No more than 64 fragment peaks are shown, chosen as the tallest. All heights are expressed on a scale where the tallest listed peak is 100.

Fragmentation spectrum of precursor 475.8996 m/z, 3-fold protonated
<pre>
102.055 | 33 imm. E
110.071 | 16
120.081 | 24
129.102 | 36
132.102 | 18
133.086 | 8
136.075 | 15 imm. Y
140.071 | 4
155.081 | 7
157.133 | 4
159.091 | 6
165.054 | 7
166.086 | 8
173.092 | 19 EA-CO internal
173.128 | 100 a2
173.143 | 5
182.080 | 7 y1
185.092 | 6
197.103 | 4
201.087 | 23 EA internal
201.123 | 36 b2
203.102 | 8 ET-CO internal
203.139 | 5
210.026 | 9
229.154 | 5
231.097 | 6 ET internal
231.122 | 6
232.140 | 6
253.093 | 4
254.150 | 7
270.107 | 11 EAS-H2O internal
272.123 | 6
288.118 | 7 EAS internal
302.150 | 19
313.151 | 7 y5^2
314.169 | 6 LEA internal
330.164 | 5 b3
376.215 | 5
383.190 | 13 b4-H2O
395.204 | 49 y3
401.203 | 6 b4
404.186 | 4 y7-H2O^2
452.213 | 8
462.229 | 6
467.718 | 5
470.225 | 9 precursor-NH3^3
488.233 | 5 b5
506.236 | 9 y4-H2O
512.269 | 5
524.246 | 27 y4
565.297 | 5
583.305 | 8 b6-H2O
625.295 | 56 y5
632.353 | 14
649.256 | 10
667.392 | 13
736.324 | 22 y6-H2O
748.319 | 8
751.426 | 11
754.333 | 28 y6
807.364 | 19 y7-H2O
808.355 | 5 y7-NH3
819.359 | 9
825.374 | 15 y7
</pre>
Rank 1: SLEASLAETEGRY
Est. probability: 0.99
Molecular formula: C60H96N16O24 | Matched intensity: 64% | Specificity: one end was not made by the enzyme | Order taken from the database: S1-L2, G11-R12

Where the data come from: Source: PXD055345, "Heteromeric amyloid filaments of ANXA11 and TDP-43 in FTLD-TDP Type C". Organism of origin: Homo sapiens. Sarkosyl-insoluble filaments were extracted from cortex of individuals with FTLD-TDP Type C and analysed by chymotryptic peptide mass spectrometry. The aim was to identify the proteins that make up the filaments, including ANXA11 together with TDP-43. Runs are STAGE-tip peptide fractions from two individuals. Conditions of this sample: material: prefrontal cortex, sarkosyl-insoluble filament extract; clinical group: FTLD-TDP type C; extract: sarkosyl-insoluble, chymotrypsin digest; fraction: 1. Protease for the digest: chymotrypsin. Instrument and fragmentation method: Q Exactive Plus, HCD.